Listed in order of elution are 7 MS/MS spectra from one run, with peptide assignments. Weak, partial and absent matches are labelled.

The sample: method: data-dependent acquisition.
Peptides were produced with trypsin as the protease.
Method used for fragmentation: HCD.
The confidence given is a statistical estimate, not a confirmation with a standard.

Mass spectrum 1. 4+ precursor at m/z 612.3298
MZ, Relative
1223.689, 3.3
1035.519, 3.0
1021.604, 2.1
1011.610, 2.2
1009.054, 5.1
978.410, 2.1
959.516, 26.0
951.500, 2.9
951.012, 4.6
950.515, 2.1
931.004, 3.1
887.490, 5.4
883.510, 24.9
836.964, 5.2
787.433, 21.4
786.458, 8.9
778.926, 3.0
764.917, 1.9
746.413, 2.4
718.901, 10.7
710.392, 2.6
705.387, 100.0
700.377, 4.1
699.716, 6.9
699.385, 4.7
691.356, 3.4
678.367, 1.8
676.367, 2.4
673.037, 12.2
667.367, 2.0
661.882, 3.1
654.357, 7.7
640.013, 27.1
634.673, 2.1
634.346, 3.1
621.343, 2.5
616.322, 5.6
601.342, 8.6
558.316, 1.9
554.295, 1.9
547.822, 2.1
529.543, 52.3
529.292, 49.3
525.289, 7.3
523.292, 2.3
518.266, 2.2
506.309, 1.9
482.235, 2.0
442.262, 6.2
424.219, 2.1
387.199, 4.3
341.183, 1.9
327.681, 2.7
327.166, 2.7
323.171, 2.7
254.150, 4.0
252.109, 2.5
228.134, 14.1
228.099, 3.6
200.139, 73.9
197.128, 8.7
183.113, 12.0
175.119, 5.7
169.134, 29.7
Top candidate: NIPVGSTVH(+57.02)NVEMKPGKGGQLAR 15%; or NIPVGSTVHNVEM(+57.02)KPGKGGQLAR 15%; or NIPVGSTVHNVE(+57.02)MKPGKGGQLAR 5%
Fragment assignments for the first candidate:
- 175.119: y1
- 200.139: a2
- 228.134: b2
- 254.150: PVG internal
- 341.183: PVGS internal
- 442.262: y9(2+)
- 482.235: STVH(+57.02) internal
- 506.309: y10(2+)
- 554.295: b15(3+)
- 601.342: y6
- 786.458: y8
- 883.510: y9
- 931.004: y17-18(2+)
- 1011.610: y10
- 1035.519: b20-18(2+)

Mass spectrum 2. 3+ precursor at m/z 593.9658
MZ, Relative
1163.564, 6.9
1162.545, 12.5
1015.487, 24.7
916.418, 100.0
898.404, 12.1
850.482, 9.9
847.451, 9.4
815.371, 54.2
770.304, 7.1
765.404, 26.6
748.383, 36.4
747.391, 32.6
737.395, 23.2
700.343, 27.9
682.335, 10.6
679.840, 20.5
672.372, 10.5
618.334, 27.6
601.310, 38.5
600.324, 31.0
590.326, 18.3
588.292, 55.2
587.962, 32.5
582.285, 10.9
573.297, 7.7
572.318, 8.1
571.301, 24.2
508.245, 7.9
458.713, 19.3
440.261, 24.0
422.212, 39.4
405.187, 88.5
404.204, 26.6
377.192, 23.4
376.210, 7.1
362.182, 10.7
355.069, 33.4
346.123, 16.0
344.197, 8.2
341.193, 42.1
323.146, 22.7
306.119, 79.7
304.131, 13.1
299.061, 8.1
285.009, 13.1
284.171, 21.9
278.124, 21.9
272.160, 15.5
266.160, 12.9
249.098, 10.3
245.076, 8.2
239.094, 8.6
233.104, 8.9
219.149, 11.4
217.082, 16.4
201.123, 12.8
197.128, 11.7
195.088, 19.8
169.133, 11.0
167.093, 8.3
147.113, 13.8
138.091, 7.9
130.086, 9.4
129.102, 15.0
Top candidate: QH(+57.02)VPVFVTDEMVGHK 65%; or (+57.02)-QHVPVFVTDEMVGHK 10%
Fragment assignments for the first candidate:
- 129.102: y1-18
- 130.086: y1-17
- 147.113: y1
- 167.093: GH-28 internal
- 169.133: VP-28 internal
- 195.088: GH internal
- 197.128: VP internal
- 201.123: VT internal
- 217.082: TD internal
- 245.076: DE internal
- 266.160: y2-18
- 284.171: y2
- 306.119: b2-17
- 323.146: b2
- 341.193: y3
- 344.197: PVF internal
- 346.123: TDE internal
- 404.204: b3-18
- 405.187: b3-17
- 422.212: b3
- 440.261: y4
- 458.713: y8(2+)
- 508.245: y9(2+)
- 571.301: y5
- 587.962: prec-18(3+)
- 588.292: prec-17(3+)
- 600.324: b5-18
- 601.310: b5-17
- 618.334: b5
- 679.840: y12(2+)
- 682.335: y6-18
- 700.343: y6
- 747.391: b6-18
- 748.383: b6-17
- 765.404: b6
- 815.371: y7
- 847.451: b7-17
- 898.404: y8-18
- 916.418: y8
- 1015.487: y9
- 1162.545: y10

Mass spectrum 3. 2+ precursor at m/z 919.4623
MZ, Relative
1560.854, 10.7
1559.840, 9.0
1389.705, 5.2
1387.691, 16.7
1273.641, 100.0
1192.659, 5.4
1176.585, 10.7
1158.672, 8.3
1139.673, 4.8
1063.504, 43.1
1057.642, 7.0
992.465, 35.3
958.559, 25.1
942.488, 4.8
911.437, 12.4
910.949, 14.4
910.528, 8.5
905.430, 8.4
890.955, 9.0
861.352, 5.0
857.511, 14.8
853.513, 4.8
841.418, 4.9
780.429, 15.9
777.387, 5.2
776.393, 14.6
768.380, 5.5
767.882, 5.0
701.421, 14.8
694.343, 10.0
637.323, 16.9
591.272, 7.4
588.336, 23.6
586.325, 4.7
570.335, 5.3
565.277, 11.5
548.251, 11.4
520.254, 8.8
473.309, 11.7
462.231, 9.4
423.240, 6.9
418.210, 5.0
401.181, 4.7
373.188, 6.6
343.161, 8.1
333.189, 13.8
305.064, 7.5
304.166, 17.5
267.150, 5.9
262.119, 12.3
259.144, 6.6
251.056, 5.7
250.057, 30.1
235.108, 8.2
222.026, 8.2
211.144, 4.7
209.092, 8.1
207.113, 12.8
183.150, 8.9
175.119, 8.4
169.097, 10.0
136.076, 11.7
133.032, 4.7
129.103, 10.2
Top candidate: VGFFNPIASEK(+57.02)EEGTR 70%
Fragment assignments:
- 129.103: a2
- 175.119: y1
- 183.150: PI-28 internal
- 211.144: PI internal
- 262.119: FN internal
- 304.166: b3
- 333.189: y3
- 462.231: y4
- 548.251: b5-17
- 565.277: b5
- 591.272: y5
- 637.323: y11(2+)
- 694.343: y12(2+)
- 767.882: y13(2+)
- 768.380: y13(2+) M+1
- 776.393: y6
- 841.418: y14(2+)
- 905.430: y7
- 910.949: prec-17(2+)
- 992.465: y8
- 1063.504: y9
- 1176.585: y10
- 1273.641: y11
- 1387.691: y12

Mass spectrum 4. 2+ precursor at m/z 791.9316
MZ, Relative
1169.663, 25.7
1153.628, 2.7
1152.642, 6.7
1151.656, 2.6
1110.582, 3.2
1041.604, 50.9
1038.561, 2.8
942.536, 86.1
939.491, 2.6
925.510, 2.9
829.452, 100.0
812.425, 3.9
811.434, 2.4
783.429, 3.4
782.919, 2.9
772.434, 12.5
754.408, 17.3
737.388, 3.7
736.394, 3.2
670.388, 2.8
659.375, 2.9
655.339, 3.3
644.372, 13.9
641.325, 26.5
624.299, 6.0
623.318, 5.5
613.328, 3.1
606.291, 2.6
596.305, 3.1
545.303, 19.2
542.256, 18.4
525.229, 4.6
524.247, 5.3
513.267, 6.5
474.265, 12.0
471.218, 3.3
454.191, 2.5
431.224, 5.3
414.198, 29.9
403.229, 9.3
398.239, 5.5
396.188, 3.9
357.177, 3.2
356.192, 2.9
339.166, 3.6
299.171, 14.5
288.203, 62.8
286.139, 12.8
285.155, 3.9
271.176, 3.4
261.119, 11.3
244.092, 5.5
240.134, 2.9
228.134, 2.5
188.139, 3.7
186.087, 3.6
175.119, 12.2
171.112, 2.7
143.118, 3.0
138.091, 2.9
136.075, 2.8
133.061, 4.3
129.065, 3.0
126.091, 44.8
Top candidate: GADK(+42.01)QVIGQVAADLR 90%
PTMs: acetylation on K4; Monoisotopic mass: 1581.8475 Da; Error: +0.7 ppm; Share of listed intensity explained: 91%
Fragment assignments:
- 126.091: immonium K(ac)-17
- 129.065: b2
- 143.118: immonium K(ac)
- 171.112: IG internal
- 175.119: y1
- 186.087: GQ internal
- 228.134: QV internal
- 244.092: b3
- 271.176: y2-17
- 285.155: GQV internal
- 286.139: DK(+42.01) internal
- 288.203: y2
- 299.171: K(+42.01)Q internal
- 356.192: GQVA internal
- 357.177: ADK(+42.01) internal
- 396.188: b4-18
- 398.239: K(+42.01)QV internal
- 403.229: y3
- 414.198: b4
- 474.265: y4
- 513.267: DK(+42.01)QV internal
- 524.247: b5-18
- 525.229: b5-17
- 542.256: b5
- 545.303: y5
- 613.328: a6
- 623.318: b6-18
- 624.299: b6-17
- 641.325: b6
- 644.372: y6
- 670.388: y12(2+)
- 736.394: b7-18
- 737.388: b7-17
- 754.408: b7
- 772.434: y7
- 782.919: prec-18(2+)
- 811.434: b8
- 812.425: y8-17
- 829.452: y8
- 925.510: y9-17
- 939.491: b9
- 942.536: y9
- 1038.561: b10
- 1041.604: y10
- 1151.656: y11-18
- 1152.642: y11-17
- 1169.663: y11

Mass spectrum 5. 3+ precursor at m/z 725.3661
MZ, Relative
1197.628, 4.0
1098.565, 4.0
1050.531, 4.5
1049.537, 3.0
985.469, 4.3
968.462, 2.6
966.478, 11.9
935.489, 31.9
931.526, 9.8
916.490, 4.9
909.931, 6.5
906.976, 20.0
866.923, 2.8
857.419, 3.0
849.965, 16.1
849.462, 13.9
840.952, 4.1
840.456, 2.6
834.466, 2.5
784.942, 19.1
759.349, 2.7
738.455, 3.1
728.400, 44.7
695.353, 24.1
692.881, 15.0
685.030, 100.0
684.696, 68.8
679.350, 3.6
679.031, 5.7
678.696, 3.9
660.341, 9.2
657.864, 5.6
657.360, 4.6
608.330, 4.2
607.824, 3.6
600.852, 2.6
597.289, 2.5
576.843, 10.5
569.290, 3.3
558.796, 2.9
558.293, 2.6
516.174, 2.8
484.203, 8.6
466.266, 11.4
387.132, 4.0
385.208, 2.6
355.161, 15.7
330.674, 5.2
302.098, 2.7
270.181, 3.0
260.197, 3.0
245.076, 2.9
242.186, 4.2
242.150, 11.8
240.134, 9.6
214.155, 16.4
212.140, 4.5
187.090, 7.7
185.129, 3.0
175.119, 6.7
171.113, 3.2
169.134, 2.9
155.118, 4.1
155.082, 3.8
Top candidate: LAGLASAADDVKDDQSQIDIK isolated at M+1 10%; or LAGLASAADDVKDDQ(+0.98)SQIDIK 10%; or LAGLASAADDVKDDQSQ(+0.98)IDIK 5%
Fragment assignments for the first candidate:
- 185.129: b2
- 214.155: a3
- 242.150: b3
- 242.186: y2-18
- 260.197: y2
- 909.931: y17(2+)
- 966.478: y18(2+)

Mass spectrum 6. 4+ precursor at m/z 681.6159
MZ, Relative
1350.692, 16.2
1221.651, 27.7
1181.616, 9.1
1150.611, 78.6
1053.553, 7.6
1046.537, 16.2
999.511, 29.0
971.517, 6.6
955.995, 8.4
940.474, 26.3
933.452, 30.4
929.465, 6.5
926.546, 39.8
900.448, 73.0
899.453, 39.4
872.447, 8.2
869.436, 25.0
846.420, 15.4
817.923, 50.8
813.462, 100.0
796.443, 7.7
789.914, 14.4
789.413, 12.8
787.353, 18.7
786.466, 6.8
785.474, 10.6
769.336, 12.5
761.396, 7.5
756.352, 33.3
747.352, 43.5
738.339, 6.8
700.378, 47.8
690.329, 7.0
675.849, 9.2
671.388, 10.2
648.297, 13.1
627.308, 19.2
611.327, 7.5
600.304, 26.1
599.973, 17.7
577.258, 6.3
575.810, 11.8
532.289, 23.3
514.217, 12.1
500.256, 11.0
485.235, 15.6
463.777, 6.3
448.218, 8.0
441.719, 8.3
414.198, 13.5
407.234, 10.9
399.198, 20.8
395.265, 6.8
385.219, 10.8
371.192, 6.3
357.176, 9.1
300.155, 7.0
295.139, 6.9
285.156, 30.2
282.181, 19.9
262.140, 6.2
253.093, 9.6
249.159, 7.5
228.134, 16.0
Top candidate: AANKFPAIIYGGK(+42.01)EAPLAIELDHDK 90%
PTMs: acetylation on K13; Monoisotopic mass: 2722.4330 Da; Error: +0.5 ppm; Share of listed intensity explained: 68%
Fragment assignments:
- 228.134: GK(+42.01) internal
- 253.093: DH internal
- 262.140: y2
- 282.181: PAI internal
- 285.156: GGK(+42.01) internal
- 300.155: K(+42.01)E internal
- 357.176: GK(+42.01)E internal
- 371.192: K(+42.01)EA internal
- 385.219: b4
- 395.265: PAII internal
- 399.198: y3
- 407.234: b8(2+)
- 414.198: GGK(+42.01)E internal
- 448.218: YGGK(+42.01) internal
- 463.777: b9(2+)
- 532.289: b5
- 575.810: y10(2+)
- 599.973: y16(3+)
- 600.304: y16(3+) M+1
- 611.327: y11(2+)
- 627.308: y5
- 675.849: y12(2+)
- 700.378: b7
- 738.339: y6-18
- 756.352: y6
- 789.413: y14(2+)
- 789.914: y14(2+) M+1
- 813.462: b8
- 817.923: y15(2+)
- 869.436: y7
- 899.453: y16(2+)
- 926.546: b9
- 940.474: y8
- 955.995: y17(2+)
- 1053.553: y9
- 1150.611: y10
- 1221.651: y11
- 1350.692: y12

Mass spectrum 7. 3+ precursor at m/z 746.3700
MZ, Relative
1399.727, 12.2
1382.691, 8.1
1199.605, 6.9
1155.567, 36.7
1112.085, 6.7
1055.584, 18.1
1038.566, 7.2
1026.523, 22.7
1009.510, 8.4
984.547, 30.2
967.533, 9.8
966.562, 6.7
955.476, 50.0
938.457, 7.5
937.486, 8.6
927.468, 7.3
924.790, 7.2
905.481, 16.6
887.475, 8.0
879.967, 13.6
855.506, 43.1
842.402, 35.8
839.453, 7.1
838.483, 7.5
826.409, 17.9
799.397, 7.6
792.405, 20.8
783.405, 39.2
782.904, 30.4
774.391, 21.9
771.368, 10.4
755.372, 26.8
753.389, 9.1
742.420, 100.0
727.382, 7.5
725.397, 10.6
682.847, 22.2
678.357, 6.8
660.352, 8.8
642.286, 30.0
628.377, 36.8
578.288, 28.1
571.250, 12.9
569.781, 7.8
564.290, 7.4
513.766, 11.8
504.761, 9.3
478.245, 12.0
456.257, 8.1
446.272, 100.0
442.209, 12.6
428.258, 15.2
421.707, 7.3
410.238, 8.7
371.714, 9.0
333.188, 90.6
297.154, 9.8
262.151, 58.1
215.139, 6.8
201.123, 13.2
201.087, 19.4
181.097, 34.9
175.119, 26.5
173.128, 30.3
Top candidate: no peptide assigned